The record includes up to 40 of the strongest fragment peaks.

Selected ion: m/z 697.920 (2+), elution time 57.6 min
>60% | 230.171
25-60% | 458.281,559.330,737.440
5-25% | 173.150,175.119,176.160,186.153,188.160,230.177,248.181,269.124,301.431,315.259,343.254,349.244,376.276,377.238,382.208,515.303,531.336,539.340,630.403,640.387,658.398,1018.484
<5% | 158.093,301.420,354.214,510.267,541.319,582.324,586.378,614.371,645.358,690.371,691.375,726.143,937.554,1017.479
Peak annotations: 376.276 -> y1 +K(tmt) | 539.340 -> y2 +Y | 640.387 -> y3 +T | 737.440 -> y4 +P | 937.554 -> y6 +TV | 343.254 -> b1 +(tmt)-L | 458.281 -> b2 +D | 559.330 -> b3 +T | 658.398 -> b4 +V | 541.319 -> b3-H2O | 315.259 -> a1 | 531.336 -> a3 | 630.403 -> a4 | 230.171 -> cleaved tag
Candidates:
- (tmt)-LDTVPTYK(tmt)	confident, 99%
Explained intensity: 65%
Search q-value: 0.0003
Source protein: Stabilizer of axonemal microtubules 2 (Saxo2, Q8BQB6)
Location: 73-80
Precursor neutral mass: 1393.825 Da
Residues the ladder does not order: none

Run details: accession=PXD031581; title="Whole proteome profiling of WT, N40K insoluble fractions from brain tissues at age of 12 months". This one is from Mus musculus. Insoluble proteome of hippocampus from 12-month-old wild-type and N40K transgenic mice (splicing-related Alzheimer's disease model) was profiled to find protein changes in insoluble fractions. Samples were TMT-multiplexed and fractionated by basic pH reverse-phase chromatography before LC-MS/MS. Experimental condition: run type: fraction series; material: hippocampus; time: 12 months of age; extract: RIPA-insoluble fraction (8 M urea, 2% SDS); tmt mix: wild type and N40K transgenic; fraction: 15. Protein digestion was performed with trypsin. Fragment spectra were generated by HCD and measured on Q Exactive HF.